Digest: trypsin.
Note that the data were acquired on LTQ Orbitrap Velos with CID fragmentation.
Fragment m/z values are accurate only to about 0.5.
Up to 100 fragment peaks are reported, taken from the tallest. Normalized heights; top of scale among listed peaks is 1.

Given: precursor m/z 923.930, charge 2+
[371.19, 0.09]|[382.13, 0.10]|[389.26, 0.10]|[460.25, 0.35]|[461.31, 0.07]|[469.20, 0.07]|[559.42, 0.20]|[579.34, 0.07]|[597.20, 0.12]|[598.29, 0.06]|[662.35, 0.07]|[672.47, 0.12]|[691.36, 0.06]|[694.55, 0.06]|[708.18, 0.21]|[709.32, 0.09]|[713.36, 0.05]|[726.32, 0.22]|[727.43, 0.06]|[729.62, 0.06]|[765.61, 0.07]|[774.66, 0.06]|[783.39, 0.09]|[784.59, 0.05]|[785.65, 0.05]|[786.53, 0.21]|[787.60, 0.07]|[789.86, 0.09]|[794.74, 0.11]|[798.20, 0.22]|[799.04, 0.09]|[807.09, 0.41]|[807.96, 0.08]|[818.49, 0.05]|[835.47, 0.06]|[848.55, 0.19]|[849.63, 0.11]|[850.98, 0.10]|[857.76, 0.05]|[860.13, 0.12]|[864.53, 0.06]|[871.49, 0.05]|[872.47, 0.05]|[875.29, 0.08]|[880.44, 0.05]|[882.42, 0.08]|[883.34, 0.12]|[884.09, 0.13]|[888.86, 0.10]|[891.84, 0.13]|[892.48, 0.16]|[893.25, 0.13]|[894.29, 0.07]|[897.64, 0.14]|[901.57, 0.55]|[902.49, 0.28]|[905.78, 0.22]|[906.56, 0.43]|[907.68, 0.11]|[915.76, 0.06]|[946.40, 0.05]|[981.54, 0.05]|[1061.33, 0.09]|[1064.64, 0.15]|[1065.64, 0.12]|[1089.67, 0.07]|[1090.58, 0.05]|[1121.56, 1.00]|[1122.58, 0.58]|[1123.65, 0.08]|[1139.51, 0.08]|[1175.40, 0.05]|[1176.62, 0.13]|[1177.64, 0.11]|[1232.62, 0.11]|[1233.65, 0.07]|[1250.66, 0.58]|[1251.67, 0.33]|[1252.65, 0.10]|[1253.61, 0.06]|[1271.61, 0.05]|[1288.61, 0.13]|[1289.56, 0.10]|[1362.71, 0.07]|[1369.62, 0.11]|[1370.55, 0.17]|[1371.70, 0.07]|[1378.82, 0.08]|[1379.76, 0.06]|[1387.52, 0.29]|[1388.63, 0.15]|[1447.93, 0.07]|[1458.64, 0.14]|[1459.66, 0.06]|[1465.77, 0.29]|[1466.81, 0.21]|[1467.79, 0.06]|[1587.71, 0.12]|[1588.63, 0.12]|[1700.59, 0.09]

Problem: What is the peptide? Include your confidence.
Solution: AYM(ox)SQEGYDNLVAELK, 99%

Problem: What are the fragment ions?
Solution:
371.19,y3-H2O
382.13,b3
389.26,y3
460.25,y4
461.31,y4 iso1
469.20,b4
559.42,y5
579.34,b5-H2O
597.20,b5
598.29,b5 iso1
672.47,y6
726.32,b6
727.43,b6 iso1
783.39,b7
784.59,b7 iso1
786.53,y7
787.60,y7 iso1
807.09,y14++
901.57,y8
902.49,y8 iso1
946.40,b8
1061.33,b9
1064.64,y9
1065.64,y9 iso1
1121.56,y10
1122.58,y10 iso1
1175.40,b10
1232.62,y11-H2O
1250.66,y11
1251.67,y11 iso1
1271.61,b11-NH3
1288.61,b11
1289.56,b11 iso1
1369.62,b12-H2O
1370.55,b12-NH3
1371.70,b12-NH3 iso1
1378.82,y12
1379.76,y12 iso1
1387.52,b12
1388.63,b12 iso1
1458.64,b13
1459.66,b13 iso1
1465.77,y13
1466.81,y13 iso1
1587.71,b14
1588.63,b14 iso1

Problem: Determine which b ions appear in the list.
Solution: b3, b4, b5, b6, b7, b8, b9, b10, b11, b12, b13 and b14.

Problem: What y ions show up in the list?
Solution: y3, y4, y5, y6, y7, y8, y9, y10, y11, y12, y13 and y14.